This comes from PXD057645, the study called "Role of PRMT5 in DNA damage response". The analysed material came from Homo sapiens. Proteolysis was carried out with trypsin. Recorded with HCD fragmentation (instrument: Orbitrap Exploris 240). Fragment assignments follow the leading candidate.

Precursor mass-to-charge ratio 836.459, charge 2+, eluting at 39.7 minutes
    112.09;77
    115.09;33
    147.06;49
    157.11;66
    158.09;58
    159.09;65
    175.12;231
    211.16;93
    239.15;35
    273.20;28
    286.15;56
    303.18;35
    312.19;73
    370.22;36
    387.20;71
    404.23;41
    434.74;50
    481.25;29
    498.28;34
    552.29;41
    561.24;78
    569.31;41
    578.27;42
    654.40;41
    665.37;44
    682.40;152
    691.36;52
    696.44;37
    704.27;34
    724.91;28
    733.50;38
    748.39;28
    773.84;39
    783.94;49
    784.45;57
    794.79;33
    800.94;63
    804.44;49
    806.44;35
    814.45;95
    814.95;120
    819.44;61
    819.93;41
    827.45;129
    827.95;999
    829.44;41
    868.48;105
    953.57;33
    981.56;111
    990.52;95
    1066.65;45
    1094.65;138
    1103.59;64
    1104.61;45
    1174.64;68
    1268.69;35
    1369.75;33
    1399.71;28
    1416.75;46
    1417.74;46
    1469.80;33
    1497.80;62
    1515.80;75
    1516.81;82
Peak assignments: immonium R-NH3 at 112.09 | y1-H2O at 157.11 | y1-NH3 at 158.09 | immonium W at 159.09 | y1 at 175.12 | b2-NH3 at 239.15 | y3-NH3 at 286.15 | y3 at 303.18 | b3 at 370.22 | y4-NH3 at 387.20 | y4 at 404.23 | b7^2 at 434.74 | b4-NH3 at 481.25 | b4 at 498.28 | b5-NH3 at 552.29 | y5-NH3 at 561.24 | b5 at 569.31 | y5 at 578.27 | a6 at 654.40 | b6-NH3 at 665.37 | b6 at 682.40 | y6 at 691.36 | y7 at 804.44 | parent-H2O^2 at 827.45 | parent-NH3^2 at 827.95 | b7 at 868.48 | a8 at 953.57 | b8 at 981.56 | y8 at 990.52 | a9 at 1066.65 | b9 at 1094.65 | y9 at 1103.59 | y10 at 1174.64 | b10 at 1268.69 | b11 at 1369.75 | y12-NH3 at 1399.71 | y12 at 1416.75 | y12 M+1 at 1417.74 | a13 at 1469.80 | b13 at 1497.80 | y13 at 1515.80 | y13 M+1 at 1516.81
Top candidate: RVNQAIWLLC[+71.0371]TGAR, probability 90%
PTMs: propionamide on C10
Monoisotopic mass: 1670.9039 Da
Cleavages seen: 12 of 13
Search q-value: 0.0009
Protein's organism: Homo sapiens
Neutral mass: 1670.903 Da
Stretches of unproven order: G12-A13